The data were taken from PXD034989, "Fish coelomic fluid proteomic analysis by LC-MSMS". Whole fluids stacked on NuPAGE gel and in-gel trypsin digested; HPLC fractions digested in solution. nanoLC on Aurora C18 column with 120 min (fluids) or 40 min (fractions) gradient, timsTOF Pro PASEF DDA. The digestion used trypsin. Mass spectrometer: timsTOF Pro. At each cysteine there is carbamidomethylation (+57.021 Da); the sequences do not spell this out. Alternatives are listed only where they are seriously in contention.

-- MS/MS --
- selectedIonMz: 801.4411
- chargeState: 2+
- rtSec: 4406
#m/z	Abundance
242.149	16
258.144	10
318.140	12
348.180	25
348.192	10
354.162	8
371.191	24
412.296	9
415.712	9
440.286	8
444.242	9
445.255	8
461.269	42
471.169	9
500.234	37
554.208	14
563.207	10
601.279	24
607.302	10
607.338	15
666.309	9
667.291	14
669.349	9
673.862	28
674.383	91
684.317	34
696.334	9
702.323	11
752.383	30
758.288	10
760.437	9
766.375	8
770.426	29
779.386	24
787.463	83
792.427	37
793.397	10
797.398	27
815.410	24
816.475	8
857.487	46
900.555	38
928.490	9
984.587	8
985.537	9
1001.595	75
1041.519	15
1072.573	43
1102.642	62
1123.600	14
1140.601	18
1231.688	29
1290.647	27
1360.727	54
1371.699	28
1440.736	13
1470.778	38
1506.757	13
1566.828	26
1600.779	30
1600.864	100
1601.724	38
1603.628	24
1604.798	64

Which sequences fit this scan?
LQEETTLLNVLSNK (99%)

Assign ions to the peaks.
242.149 (b(2)), 354.162 (b(3)-NH3), 371.191 (b(3)), 440.286 (int. LLNV), 444.242 (y(4)-NH3), 461.269 (y(4)), 500.234 (b(4)), 601.279 (b(5)), 607.338 (y(11)-H2O++), 674.383 (y(6)), 684.317 (b(6)-H2O), 702.323 (b(6)), 787.463 (y(7)), 792.427 (parent-H2O++), 797.398 (b(7)-H2O), 815.410 (b(7)), 900.555 (y(8)), 928.490 (b(8)), 1001.595 (y(9)), 1102.642 (y(10)), 1123.600 (b(10)-H2O), 1231.688 (y(11)), 1360.727 (y(12)), 1470.778 (y(13)-H2O)

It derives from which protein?
Tyrosine-protein kinase receptor Tie-1 (A0A8C1NXD7, Cyprinus carpio), residues 581 to 594; number of other genes with the same peptide: 3.

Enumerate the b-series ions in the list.
b2, b3, b4, b5, b6, b7 and b8.